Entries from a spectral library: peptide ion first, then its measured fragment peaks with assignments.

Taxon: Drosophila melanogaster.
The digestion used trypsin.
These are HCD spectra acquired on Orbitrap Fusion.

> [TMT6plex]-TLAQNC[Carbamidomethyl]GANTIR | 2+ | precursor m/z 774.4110
116.070 6
158.092 10 y1-NH3
173.149 12
175.119 62 y1
176.159 14
186.153 8
187.144 8
188.159 15
216.098 8 NT internal
230.170 100 whole tag
271.176 9 y2-NH3
287.191 12
288.203 11 y2
303.222 26 a1
331.217 64 b1
359.212 20
376.275 24
403.139 8 QNC[Carbamidomethyl] internal
413.734 7
416.306 13 a2
442.245 10
444.301 41 b2
475.343 10
486.266 12 y4-NH3
487.271 23
487.343 7 a3
515.339 39 b3
586.338 7
604.386 17
615.402 7 a4
631.351 14 y6
643.397 33 b4
701.365 30
719.413 7
752.397 11
757.440 21 b5
765.407 13 precursor-H2O^2+
765.899 16 precursor-NH3^2+
791.382 12 y7
847.472 14
888.398 9 y8-NH3
889.475 8 a6
905.425 21 y8
917.469 11 b6
944.450 23
962.498 11
974.492 17 b7
1016.457 9 y9-NH3
1017.535 8 a8
1033.483 25 y9
1045.529 19 b8
1073.493 15
1104.520 46 y10
1159.571 12 b9
1172.563 8
1217.603 37 y11
1318.652 32
1345.662 9
1346.662 10
1372.669 18
1375.679 10
1389.692 92
1392.701 39
1393.696 47
Confidence: 99%

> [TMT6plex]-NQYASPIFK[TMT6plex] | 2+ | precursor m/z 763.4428
110.071 34
121.624 13
136.076 14 imm Y
146.364 17
153.708 14
155.376 17
161.168 15
176.159 14
195.271 16
196.796 17
200.874 14
227.964 70
230.170 100 whole tag
252.963 14
258.854 14
331.217 17
335.865 14
347.707 15
356.418 18
376.276 60 y1
445.261 17
446.245 52
466.523 15
472.272 21 b2
493.278 15
522.294 22
523.345 22 y2
531.332 20
559.329 47
625.577 15
635.383 15
706.371 29 b4
732.256 17
733.484 20 y4
735.431 17
773.507 18
793.400 20 b5
809.493 15
820.517 19 y5
849.873 14
860.160 16
870.556 24
893.347 14
933.080 15
967.615 68
968.600 28
1095.925 19
1555.563 20
Confidence: 98%

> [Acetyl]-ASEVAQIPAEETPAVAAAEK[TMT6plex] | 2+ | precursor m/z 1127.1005
110.104 4
112.145 4
136.075 4
141.102 7 PA-CO internal
155.081 5
165.592 3
169.097 4 PA internal
171.113 6 VA internal
172.318 4
175.119 4
183.076 8 b2-H2O
188.263 4
189.087 4 SE-CO internal
199.071 12 SE-H2O internal
200.103 7 AQ internal
201.087 13 b2
204.086 4
217.081 21 SE internal
227.954 7
227.965 16
230.170 10 whole tag
266.548 3
266.560 4
270.144 7 TPA internal
298.139 8 PAE internal
299.171 7 VAQ internal
306.145 4
309.157 4
311.218 4
312.118 50 b3-H2O
316.150 9 SEV internal
330.129 100 b3
360.140 4 EET internal
376.276 16 y1
381.177 3
383.192 4
387.188 5 SEVA internal
401.202 13 a4
427.182 9 PAEE internal
429.197 83 b4
500.234 39 b5
502.474 4
505.318 6 y2
510.220 9
528.229 8 PAEET internal
576.356 15 y3
606.597 4
623.260 4
647.392 14 y4
718.428 23 y5
741.663 5
795.386 7
817.496 14 y6
985.587 41 y8
988.462 4
1014.142 5
1086.633 10 y9
1494.798 10 y13-H2O
1512.805 43 y13
Confidence: 90%

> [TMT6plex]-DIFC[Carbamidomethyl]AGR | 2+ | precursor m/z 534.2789
112.087 26 imm R-NH3
115.087 13
116.016 7
116.071 20
120.081 45 imm F
133.043 44 imm C(cam)
158.092 47 y1-NH3
165.102 8
172.108 10
173.092 6
175.119 81 y1
176.160 5
187.071 5
188.159 11
204.080 10 C[Carbamidomethyl]A-CO internal
215.114 19 y2-NH3
230.170 42 whole tag
232.075 13 C[Carbamidomethyl]A internal
232.140 9 y2
233.164 6 IF-CO internal
261.159 5 IF internal
273.212 15
286.151 13 y3-NH3
288.134 6
289.096 6 C[Carbamidomethyl]AG internal
300.155 5
303.178 12 y3
308.106 14 FC[Carbamidomethyl] internal
337.689 7
345.197 69 b1
376.275 9
379.143 6 FC[Carbamidomethyl]A internal
421.189 11 IFC[Carbamidomethyl] internal
430.286 24 a2
446.181 17 y4-NH3
458.281 68 b2
463.208 15 y4
474.239 11
488.774 8
545.313 6
577.354 12 a3
593.250 6 y5-NH3
602.297 12
605.349 65 b3
610.276 24 y5
622.375 5
632.351 5
661.334 9
671.319 11
674.371 32
689.330 20
693.384 6
723.360 100 y6
737.385 28 a4
765.380 37 b4
808.420 6 a5
836.417 10 b5
838.385 20
892.397 11
893.453 6
909.423 57
910.423 63
912.433 22
913.431 26
Confidence: 99%

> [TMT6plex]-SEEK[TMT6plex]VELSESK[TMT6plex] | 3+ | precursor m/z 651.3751
110.071 21
120.081 5
136.076 10
156.123 8
158.092 7
159.133 5
173.149 8
175.119 19
176.160 11
188.160 6
227.964 20
230.170 100 whole tag
230.178 8
280.219 5
289.162 6
376.275 21 y1
401.763 12
417.221 5
429.305 5
446.245 8 b2
463.307 13 y2
466.776 8 b4^2+
469.300 6
530.353 6
533.818 5
547.816 24
575.286 5 b3
580.832 15 b6^2+
581.333 17 b6^2+ 13C
603.138 6
611.845 19
612.343 20
617.298 6
629.393 5
644.394 8
645.700 8 precursor-NH3^3+
679.382 16 y4
700.454 6
703.903 5
704.407 8
745.410 7 b9^2+
754.444 7
775.412 5
792.468 13 y5
858.440 11
862.484 13
874.490 6
888.991 8
889.953 7
890.982 7
897.501 5
897.997 47
900.009 37
921.513 12 y6
922.511 13 y6 13C
1081.581 5
1128.586 6
1366.630 11
1491.714 5
1636.858 14
1638.838 13
1642.839 9
1644.864 13
1669.632 5
Confidence: 99%